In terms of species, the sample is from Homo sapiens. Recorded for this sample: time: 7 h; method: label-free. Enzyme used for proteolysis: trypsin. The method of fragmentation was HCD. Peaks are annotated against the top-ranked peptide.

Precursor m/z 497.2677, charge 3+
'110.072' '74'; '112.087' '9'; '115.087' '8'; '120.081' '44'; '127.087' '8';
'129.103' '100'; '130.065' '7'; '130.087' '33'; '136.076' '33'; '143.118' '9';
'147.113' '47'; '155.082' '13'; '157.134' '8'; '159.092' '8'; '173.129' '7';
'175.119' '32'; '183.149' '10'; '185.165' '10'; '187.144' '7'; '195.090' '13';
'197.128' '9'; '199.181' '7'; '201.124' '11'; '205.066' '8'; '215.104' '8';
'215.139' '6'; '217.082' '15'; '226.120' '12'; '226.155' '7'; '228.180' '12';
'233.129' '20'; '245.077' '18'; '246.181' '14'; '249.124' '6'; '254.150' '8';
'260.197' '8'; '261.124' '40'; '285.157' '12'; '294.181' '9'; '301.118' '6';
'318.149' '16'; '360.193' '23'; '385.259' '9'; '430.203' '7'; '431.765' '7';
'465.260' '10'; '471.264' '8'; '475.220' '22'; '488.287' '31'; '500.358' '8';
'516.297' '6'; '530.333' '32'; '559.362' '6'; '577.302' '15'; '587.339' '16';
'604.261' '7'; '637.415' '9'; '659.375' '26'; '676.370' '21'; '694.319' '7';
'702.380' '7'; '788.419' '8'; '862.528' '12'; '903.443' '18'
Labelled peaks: 147.11 y1+, 246.18 y2+, 530.33 y5+, 659.38 y6+, 788.42 y7+, 903.44 y8+, 488.29 b4+, 294.18 b5++, 702.38 b6+, 129.10 y1-H2O+, 130.09 y1-NH3+, 471.26 b4-NH3+, 285.16 int GNL, 360.19 int VPY, 475.22 int PYVD, 604.26 int PYVDE, 136.08 Imm-Y
Candidate: KVPYVDEEGNLVK
How sure: 0.99
Elemental formula: C67H108N16O22; Mass error: -0.8 ppm; Cleavages seen: 7 of 12; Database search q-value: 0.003; Organism: Homo sapiens; Precursor neutral mass: 1488.781 Da